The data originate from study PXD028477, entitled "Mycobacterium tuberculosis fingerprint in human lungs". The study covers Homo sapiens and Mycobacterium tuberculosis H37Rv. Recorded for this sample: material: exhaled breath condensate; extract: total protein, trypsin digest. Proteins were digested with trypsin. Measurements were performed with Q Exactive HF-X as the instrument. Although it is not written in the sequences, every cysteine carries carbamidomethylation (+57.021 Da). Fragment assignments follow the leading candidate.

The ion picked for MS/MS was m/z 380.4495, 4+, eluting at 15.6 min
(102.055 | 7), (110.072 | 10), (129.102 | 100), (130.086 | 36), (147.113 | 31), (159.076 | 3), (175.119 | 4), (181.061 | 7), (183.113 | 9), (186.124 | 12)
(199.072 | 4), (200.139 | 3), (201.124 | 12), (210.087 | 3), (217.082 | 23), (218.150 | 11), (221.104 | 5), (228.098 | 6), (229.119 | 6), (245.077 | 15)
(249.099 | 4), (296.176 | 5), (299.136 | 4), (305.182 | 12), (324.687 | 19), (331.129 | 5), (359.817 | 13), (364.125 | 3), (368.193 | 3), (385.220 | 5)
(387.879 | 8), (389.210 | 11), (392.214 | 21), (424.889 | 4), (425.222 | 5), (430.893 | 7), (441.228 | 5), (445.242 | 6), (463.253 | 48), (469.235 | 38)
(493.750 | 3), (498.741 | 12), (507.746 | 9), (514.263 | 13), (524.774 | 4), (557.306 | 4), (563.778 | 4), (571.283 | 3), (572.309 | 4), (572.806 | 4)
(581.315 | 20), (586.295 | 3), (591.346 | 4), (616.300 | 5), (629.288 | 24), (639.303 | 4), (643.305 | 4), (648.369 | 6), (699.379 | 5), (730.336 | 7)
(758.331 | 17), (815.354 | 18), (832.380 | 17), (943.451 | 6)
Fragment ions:
147.113 → y1 +K
218.150 → y2 +A
305.182 → y3 +S
392.214 → y4 +S
463.253 → y5 +A
591.346 → y6 +K
296.176 → y6^2
648.369 → y7 +G
324.687 → y7^2
389.210 → y8^2 +E
524.774 → y10^2 +RD
581.315 → y11^2 +L
387.879 → y11^3
430.893 → y12^3 +E
469.235 → y13^3 +D
229.119 → b2 +LD
129.102 → y1-18
130.086 → y1-17
200.139 → y2-18
445.242 → y5-18
572.309 → y11-18^2
572.806 → y11-17^2
201.124 → a2
159.076 → AS internal
186.124 → GK internal
217.082 → DE-28 internal
245.077 → DE internal
385.220 → LRD internal
514.263 → DELR internal
102.055 → imm(E)
Peptide: LDELRDEGKASSAK [99%]
Modified residues: none
Formula: C62H107N19O25
Theoretical neutral mass: 1517.7686 Da
Precursor error: +0.2 ppm
Bonds covered: 12 of 13
Taxon: Homo sapiens
Neutral mass: 1517.769 Da
Stretches of unproven order: R5-D6